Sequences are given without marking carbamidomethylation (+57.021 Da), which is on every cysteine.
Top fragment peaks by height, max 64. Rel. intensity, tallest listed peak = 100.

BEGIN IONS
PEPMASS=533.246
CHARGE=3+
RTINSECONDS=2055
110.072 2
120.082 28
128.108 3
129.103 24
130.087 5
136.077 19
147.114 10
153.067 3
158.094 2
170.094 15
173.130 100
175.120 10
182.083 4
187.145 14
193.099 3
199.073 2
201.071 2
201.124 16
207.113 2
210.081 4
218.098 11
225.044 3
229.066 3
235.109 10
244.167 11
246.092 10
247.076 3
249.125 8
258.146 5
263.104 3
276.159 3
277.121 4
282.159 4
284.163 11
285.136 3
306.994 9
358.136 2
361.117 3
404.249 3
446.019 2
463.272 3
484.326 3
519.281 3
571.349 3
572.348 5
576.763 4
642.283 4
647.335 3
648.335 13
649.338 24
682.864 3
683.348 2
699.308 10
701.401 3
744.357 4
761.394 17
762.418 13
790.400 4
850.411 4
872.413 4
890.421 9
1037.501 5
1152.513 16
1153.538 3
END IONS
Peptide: SLNMDFENQDKEK
Confidence: almost certain
PTMs: none
Intensity explained: 57%
Bond coverage: 10 of 12
From protein: Signal peptide peptidase-like 3 (SPPL3, Q8TCT6)
Protein positions: 35-47
Matched peaks:
173.130 a2
120.082 immonium F
129.103 y1-H2O
1152.513 y9
201.124 b2
218.098 internal NM-CO
147.114 y1
235.109 internal DF-CO
699.308 y11 2+
246.092 internal NM
890.421 y7
249.125 internal FE-CO
130.087 y1-NH3
1037.501 y8
258.146 y2-H2O
576.763 y9 2+
277.121 internal FE
744.357 y6-NH3
642.283 y10 2+
872.413 y7-H2O
519.281 y4
361.117 internal NMD
247.076 internal MD
647.335 y5
404.249 y3
263.104 internal DF
276.159 y2
358.136 internal NQD

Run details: organism=Homo sapiens. The sample was digested using trypsin. Precursors were fragmented using HCD.